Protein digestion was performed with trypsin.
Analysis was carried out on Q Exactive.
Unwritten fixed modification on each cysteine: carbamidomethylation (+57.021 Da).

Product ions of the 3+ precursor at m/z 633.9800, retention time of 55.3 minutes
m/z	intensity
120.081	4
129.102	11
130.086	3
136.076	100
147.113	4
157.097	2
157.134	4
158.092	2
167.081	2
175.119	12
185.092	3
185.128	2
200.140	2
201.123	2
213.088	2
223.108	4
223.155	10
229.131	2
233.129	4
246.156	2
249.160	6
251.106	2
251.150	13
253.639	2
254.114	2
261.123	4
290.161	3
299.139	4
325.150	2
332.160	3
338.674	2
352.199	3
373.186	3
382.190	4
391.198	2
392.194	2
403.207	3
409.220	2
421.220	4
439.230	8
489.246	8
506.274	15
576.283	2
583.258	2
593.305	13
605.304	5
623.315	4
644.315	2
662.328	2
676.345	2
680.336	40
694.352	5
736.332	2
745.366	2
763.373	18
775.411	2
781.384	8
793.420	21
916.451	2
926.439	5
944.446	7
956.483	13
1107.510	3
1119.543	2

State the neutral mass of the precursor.
The value is 1898.918 Da, the product of (m/z − 1.00728) and 3.

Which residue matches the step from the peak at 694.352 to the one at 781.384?
The gap amounts to 87.032; the matching residue is serine (S) at residue mass 87.032.

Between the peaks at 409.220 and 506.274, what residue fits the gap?
Observed 97.054, residue mass 97.053, matched to proline (P).

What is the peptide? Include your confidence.
HITSPSASYYLSSPYAR
ID confidence: confident, 99%

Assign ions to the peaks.
imm Y: 136.076
SP-CO internal: 157.097
y(1)-NH3: 158.092
SP-H2O internal: 167.081
y(1): 175.119
SP internal: 185.092
LS internal: 201.123
a(2): 223.155
y(2)-NH3: 229.131
PY-CO internal: 233.129
y(2): 246.156
b(2): 251.150
y(4)(2+): 253.639
PY internal: 261.123
y(6)-NH3(2+): 332.160
b(7)-H2O(2+): 338.674
b(3): 352.199
b(8)-H2O(2+): 382.190
b(8)(2+): 391.198
y(3)-NH3: 392.194
y(3): 409.220
b(4)-H2O: 421.220
b(4): 439.230
y(4)-NH3: 489.246
y(4): 506.274
y(5)-NH3: 576.283
y(5): 593.305
b(6)-H2O: 605.304
b(6): 623.315
y(6)-H2O: 662.328
b(7)-H2O: 676.345
y(6): 680.336
b(7): 694.352
b(8)-H2O: 763.373
y(7)-H2O: 775.411
b(8): 781.384
y(7): 793.420
a(9): 916.451
b(9)-H2O: 926.439
b(9): 944.446
y(8): 956.483
b(10): 1107.510
y(9): 1119.543